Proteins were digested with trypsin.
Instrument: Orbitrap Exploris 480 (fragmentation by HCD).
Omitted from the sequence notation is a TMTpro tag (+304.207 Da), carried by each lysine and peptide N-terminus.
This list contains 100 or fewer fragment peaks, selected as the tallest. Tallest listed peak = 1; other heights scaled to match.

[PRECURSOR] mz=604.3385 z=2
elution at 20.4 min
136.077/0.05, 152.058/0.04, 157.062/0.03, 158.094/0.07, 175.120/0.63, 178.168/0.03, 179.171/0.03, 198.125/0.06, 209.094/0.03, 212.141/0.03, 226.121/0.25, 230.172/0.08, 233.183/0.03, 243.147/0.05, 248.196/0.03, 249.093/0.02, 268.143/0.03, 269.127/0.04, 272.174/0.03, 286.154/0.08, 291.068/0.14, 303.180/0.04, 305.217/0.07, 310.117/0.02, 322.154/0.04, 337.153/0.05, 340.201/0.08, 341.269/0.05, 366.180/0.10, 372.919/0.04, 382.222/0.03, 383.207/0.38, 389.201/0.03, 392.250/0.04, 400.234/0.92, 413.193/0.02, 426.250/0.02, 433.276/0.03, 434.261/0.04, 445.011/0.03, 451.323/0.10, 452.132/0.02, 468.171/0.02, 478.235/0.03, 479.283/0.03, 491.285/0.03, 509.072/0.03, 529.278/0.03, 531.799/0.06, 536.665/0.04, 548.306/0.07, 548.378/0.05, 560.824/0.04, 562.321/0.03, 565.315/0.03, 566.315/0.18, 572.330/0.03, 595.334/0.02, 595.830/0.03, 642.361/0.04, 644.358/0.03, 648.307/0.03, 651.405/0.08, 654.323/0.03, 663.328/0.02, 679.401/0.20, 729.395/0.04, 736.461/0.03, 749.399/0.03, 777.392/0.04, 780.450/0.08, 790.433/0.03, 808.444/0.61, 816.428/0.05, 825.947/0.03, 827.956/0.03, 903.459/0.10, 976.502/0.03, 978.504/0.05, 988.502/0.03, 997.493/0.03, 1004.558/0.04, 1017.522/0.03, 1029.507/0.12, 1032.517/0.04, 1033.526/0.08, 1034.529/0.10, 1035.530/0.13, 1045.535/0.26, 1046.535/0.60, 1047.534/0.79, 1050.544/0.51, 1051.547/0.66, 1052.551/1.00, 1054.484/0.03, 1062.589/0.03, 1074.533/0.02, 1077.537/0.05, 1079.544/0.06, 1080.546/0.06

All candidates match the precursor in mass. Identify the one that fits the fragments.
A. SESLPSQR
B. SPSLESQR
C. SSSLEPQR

Answer: C

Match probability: 99%
Labelled peaks: 175.12 is y1 | 303.18 is y2 | 400.23 is y3 | 529.28 is y4 | 642.36 is y5 | 729.40 is y6 | 816.43 is y7 | 392.25 is b1 | 479.28 is b2 | 566.32 is b3 | 679.40 is b4 | 808.44 is b5 | 158.09 is y1-NH3 | 286.15 is y2-NH3 | 382.22 is y3-H2O | 383.21 is y3-NH3 | 548.31 is b3-H2O | 790.43 is b5-H2O | 651.41 is a4 | 780.45 is a5 | 595.33 is p-H2O^2+ | 595.83 is p-NH3^2+ | 305.22 is tag ion